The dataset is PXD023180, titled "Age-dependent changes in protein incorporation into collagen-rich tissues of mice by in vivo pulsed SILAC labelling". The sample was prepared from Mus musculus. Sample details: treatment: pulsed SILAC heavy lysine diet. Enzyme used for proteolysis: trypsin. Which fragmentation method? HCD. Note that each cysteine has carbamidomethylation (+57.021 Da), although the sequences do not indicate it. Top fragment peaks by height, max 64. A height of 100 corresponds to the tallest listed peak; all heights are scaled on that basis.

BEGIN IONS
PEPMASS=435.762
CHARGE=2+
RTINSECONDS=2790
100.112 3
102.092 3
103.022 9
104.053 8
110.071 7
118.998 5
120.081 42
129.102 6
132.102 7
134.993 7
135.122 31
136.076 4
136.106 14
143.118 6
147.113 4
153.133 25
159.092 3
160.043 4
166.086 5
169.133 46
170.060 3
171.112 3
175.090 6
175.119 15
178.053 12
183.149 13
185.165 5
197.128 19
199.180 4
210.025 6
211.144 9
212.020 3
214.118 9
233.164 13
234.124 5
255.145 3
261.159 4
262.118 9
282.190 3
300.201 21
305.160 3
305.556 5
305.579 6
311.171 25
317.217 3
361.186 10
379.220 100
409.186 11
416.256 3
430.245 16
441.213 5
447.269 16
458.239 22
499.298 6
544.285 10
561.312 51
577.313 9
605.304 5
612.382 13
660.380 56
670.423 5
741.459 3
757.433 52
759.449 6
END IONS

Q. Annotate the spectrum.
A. y6 2+ 379.220, y5 660.380, y6 757.433, y4 561.312, int PV-CO 169.133, imm F 120.081, y1-H2O 135.122, int PVN 311.171, y1 153.133, int PVNF 458.239, y2 300.201, int PV 197.128, y3 447.269, y3-NH3 430.245, y1-NH3 136.106, a2 183.149, int NFF 409.186, int VNF 361.186, y4-NH3 544.285, b2 211.144, int NF 262.118, int VN 214.118, int NF-CO 234.124, int PVNFF 605.304, y2-H2O 282.190

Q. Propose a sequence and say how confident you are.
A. LPVNFFK(+6)
Confidence: 0.99
Other candidates: none close